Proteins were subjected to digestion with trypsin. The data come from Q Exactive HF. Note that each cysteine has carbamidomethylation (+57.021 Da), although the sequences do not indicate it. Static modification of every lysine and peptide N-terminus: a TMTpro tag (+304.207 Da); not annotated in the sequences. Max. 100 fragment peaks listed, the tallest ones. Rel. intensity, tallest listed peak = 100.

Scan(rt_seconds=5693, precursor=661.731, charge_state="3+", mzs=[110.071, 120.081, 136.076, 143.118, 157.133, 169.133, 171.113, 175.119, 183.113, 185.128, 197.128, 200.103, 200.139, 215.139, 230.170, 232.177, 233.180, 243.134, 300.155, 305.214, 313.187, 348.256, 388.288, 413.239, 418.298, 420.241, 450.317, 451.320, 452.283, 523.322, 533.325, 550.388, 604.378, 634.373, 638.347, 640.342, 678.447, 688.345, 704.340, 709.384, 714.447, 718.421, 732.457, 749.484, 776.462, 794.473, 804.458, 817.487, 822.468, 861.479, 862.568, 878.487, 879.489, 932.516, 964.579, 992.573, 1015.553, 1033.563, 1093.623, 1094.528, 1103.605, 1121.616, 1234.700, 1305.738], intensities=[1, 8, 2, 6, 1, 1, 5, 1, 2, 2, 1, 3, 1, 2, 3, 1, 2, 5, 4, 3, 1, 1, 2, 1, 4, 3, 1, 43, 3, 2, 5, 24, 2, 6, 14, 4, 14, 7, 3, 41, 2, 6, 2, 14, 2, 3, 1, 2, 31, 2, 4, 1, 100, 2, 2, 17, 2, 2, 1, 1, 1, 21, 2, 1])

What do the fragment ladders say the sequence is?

The precursor sits at m/z 661.731 with charge 3+, so the neutral mass is 1982.171 Da.

We read the y series from the C-terminus, starting from water plus a proton (19.018):
y1 451.320: +432.302 = K(+304.21)
y2 550.388: +99.068 = V
y3 678.447: +128.059 = Q
y4 749.484: +71.037 = A
y5 862.568: +113.084 = L/I
Step from the final y ion to the whole peptide (MH+): 1120.61 = a stretch that the mass alone does not identify

Reading from the N-terminal end, the b series starts at a proton (1.007):
b1 452.283: +451.276 = F with the terminal +304.21
b2 523.322: +71.039 = A
b3 638.347: +115.025 = D
b4 709.384: +71.037 = A
b5 822.468: +113.084 = L/I
b6 879.489: +57.021 = G
b7 992.573: +113.084 = L/I
b8 1121.616: +129.043 = E
b9 1234.700: +113.084 = L/I
b10 1305.738: +71.038 = A
What remains between the final b ion and the whole peptide (MH+, less water)? 659.43 = a stretch that the mass alone does not identify

The match is the peptide FADALGLELAQVK. Its calculated mass is 1982.170 Da. The ladders do not distinguish L from I.

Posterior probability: 99%
Peak identities: F immonium (120.08), internal-LG-CO (143.12), internal-AL-CO (157.13), internal-LG (171.11), internal-AL (185.13), internal-AQ (200.10), internal-LE-CO (215.14), internal-LE (243.13), internal-DAL (300.16), cleaved tag (305.21), internal-LAQ (313.19), internal-LGLE (413.24), y1 (451.32), b1 (452.28), b2 (523.32), y2 (550.39), b3 (638.35), y3 (678.45), b4 (709.38), y4-NH3 (732.46), y4 (749.48), a5 (794.47), b5-H2O (804.46), b5 (822.47), b6-H2O (861.48), y5 (862.57), b6 (879.49), a7 (964.58), b7 (992.57), a8 (1093.62), b8-H2O (1103.61), b8 (1121.62), b9 (1234.70), b10 (1305.74)